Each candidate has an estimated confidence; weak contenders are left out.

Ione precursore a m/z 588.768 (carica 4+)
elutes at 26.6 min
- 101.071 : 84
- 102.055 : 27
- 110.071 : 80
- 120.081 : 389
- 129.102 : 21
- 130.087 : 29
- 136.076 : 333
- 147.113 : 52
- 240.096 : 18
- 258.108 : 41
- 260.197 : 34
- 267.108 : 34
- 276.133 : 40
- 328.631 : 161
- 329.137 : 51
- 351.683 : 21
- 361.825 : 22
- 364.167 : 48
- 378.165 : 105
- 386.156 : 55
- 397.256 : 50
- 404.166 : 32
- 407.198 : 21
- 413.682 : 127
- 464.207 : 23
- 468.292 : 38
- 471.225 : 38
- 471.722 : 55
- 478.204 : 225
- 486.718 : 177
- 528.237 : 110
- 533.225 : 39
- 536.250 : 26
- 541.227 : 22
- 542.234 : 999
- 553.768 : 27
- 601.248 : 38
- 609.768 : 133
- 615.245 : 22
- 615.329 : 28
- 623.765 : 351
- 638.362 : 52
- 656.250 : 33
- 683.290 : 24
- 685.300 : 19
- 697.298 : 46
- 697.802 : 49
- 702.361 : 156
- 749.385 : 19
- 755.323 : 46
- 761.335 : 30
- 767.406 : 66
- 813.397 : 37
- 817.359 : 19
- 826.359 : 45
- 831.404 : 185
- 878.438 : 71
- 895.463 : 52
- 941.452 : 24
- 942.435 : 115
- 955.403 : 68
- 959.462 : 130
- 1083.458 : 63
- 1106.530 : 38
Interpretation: HEHHDVAEQYFQESM[+15.9949]AHLK
Estimated confidence: high, 99%
Bonds covered: 17 of 18 | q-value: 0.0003 | Precursor neutral mass: 2351.043 Da
Peak identities:
101.07 → imm Q
102.06 → imm E
110.07 → imm H
120.08 → imm F
129.10 → y1-H2O
130.09 → y1-NH3
136.08 → imm Y
147.11 → y1
240.10 → int. EQ-H2O
258.11 → int. EQ
260.20 → y2
267.11 → b2
276.13 → int. FQ
328.63 → b5++
329.14 → b5++ M+1
351.68 → y6++
361.83 → b9+++
378.17 → b6++
386.16 → b3-H2O
397.26 → y3
404.17 → b3
407.20 → y7-H2O++
413.68 → b7++
468.29 → y4
471.23 → y8-H2O++
471.72 → y8-NH3++
478.20 → b8++
533.23 → b9-H2O++
541.23 → b4
542.23 → b9++
553.77 → y9++
615.33 → y5
623.77 → b10++
638.36 → y6-CH4SO
656.25 → b5
697.30 → b11++
697.80 → b11++ M+1
702.36 → y6
755.32 → b6
761.34 → b12++
767.41 → y7-CH4SO
813.40 → y7-H2O
826.36 → b7
831.40 → y7
895.46 → y8-CH4SO
941.45 → y8-H2O
942.44 → y8-NH3
955.40 → b8
959.46 → y8
1083.46 → b9
1106.53 → y9

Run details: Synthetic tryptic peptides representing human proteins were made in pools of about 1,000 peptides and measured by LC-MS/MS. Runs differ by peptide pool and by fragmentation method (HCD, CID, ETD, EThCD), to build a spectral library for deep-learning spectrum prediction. Conditions of this sample: run type: standard; material: synthetic tryptic peptide pool. The measurements used Orbitrap Fusion ETD as the mass spectrometer and HCD for fragmentation. These are synthetic peptides, not a digest.